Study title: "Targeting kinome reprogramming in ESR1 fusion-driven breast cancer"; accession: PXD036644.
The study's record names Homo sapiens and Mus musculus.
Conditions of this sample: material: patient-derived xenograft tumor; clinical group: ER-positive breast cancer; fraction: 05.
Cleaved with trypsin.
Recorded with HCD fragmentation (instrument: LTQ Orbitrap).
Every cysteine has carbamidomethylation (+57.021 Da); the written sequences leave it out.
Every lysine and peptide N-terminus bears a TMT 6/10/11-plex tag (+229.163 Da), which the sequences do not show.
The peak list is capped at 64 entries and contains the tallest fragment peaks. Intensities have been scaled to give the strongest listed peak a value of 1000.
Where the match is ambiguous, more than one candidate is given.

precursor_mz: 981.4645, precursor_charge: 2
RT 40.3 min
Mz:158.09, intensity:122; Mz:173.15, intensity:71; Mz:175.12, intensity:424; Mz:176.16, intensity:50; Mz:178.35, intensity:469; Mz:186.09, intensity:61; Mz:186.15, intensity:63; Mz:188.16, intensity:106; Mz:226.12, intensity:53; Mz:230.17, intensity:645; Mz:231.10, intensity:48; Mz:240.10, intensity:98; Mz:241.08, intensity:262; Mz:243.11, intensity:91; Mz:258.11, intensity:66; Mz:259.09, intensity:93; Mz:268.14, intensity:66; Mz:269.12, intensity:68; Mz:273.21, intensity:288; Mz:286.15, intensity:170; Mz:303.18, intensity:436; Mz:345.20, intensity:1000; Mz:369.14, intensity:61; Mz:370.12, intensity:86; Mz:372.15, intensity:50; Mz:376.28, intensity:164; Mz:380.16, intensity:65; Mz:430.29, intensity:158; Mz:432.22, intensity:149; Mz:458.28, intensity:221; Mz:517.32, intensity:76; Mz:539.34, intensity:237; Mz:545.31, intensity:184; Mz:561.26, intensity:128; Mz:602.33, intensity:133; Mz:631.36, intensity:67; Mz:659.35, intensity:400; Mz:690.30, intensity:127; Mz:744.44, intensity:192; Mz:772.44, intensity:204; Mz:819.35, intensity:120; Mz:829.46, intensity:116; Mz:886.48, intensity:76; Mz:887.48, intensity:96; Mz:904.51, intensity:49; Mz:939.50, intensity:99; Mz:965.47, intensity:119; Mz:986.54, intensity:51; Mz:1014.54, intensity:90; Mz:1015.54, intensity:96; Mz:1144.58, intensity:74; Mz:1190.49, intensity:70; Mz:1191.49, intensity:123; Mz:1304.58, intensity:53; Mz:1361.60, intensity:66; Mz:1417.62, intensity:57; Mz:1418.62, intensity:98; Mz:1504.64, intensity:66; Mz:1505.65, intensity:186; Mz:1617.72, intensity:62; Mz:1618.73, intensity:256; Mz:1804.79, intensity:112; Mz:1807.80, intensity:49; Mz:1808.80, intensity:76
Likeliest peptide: DLSGGLGGQEEEEEQR (99%)
Bonds covered: 15 of 15 | Source protein: INO80 complex subunit B (INO80B, Q9C086) | Protein positions: 136-151
Peak labels: 158.09 = y1-NH3+, 175.12 = y1+, 186.09 = int. GQ, 230.17 = tag ion, 231.10 = int. EE-CO, 240.10 = int. QE-H2O, 241.08 = int. EE-H2O, 243.11 = int. GGQ, 258.11 = int. QE, 259.09 = int. EE, 286.15 = y2-NH3+, 303.18 = y2+, 345.20 = b1+, 372.15 = int. GGQE, 430.29 = a2+, 432.22 = y3+, 458.28 = b2+, 517.32 = a3+, 545.31 = b3+, 561.26 = y4+, 602.33 = b4+, 631.36 = a5+, 659.35 = b5+, 690.30 = y5+, 744.44 = a6+, 772.44 = b6+, 819.35 = y6+, 829.46 = b7+, 886.48 = b8+, 986.54 = a9+, 1014.54 = b9+, 1015.54 = b9+ isotope, 1190.49 = y10+, 1417.62 = y13+, 1418.62 = y13+ isotope, 1504.64 = y14+, 1617.72 = y15+